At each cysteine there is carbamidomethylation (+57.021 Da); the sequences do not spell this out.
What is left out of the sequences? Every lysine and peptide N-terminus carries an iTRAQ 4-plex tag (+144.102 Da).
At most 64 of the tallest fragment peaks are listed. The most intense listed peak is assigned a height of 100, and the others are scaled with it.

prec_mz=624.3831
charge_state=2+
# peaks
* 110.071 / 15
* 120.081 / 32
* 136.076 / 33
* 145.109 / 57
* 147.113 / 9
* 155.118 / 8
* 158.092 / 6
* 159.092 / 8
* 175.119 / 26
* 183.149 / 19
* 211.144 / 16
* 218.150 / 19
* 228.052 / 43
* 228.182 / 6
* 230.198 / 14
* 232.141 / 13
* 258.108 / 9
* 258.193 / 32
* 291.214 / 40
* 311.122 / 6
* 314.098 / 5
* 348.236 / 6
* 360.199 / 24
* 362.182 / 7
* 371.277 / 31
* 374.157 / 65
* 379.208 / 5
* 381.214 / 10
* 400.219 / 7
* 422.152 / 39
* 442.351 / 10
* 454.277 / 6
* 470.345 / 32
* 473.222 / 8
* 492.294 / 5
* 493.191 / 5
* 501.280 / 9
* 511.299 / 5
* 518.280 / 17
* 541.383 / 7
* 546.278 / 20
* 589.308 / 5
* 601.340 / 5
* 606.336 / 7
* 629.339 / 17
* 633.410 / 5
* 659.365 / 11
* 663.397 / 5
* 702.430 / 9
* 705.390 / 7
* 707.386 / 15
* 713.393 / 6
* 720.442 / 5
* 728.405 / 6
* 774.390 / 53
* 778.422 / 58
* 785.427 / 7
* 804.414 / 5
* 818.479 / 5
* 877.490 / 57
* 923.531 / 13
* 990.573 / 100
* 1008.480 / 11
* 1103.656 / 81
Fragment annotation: 120.08 Imm-F, 145.11 whole tag, 158.09 y1-NH3, 175.12 y1, 230.20 a1, 232.14 y2, 258.19 b1, 362.18 y3-NH3, 371.28 b2, 379.21 y3, 400.22 internal ATNL, 442.35 a3, 470.35 b3, 492.29 y4, 541.38 b4, 589.31 y5-NH3, 606.34 y5, 707.39 y6, 778.42 y7, 877.49 y8, 990.57 y9
Best candidate: ILVATNLFGR 0.99
Elemental formula: C55[13C]3H98N15[15N]O14
Calculated mass: 1246.7519 Da
Precursor error: -0.2 ppm
Share of listed intensity explained: 43%
Backbone bonds with an ion: 9 of 9

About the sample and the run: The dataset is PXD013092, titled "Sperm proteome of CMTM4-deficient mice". This one is from Mus musculus. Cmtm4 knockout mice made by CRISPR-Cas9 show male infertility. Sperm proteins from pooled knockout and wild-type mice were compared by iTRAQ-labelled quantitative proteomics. Sample details: material: sperm; itraq mix: Cmtm4 knockout and wild type. enzyme=trypsin. MS instrument: Q Exactive.